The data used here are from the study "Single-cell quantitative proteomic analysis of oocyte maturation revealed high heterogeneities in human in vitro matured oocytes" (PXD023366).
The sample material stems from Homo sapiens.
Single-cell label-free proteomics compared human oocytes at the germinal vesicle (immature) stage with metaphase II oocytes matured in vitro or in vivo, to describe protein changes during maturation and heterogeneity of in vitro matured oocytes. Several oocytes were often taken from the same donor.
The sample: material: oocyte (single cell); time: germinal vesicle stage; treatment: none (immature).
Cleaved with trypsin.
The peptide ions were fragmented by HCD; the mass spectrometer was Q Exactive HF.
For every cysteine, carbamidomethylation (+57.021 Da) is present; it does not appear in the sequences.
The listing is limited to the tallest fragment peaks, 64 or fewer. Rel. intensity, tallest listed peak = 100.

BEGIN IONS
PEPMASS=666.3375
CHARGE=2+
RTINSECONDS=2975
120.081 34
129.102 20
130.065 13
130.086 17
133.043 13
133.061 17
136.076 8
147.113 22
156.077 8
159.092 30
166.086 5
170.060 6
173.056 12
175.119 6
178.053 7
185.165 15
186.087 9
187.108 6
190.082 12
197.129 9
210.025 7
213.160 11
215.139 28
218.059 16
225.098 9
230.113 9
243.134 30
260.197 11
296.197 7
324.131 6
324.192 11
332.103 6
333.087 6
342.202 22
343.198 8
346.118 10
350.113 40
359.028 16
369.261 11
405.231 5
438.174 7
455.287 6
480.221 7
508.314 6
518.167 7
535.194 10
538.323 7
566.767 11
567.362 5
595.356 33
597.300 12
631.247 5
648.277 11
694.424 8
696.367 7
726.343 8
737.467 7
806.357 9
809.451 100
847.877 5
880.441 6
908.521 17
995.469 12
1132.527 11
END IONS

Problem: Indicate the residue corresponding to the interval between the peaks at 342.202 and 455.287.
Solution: Measured gap 113.085 versus residue mass 113.084: a match to leucine or isoleucine (L/I).

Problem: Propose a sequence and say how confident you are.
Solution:
1. EIVLTQIGQCGN: confident

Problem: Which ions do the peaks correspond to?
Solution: 133.043 imm(C(cam)), 133.061 y1, 173.056 y2-NH3, 190.082 y2, 215.139 a2, 243.134 b2, 324.192 b3-H2O, 332.103 y3-H2O, 333.087 y3-NH3, 342.202 b3, 343.198 int(LTQ), 346.118 int(GQC), 350.113 y3, 455.287 b4, 518.167 y5-NH3, 535.194 y5, 538.323 b5-H2O, 631.247 y6-NH3, 648.277 y6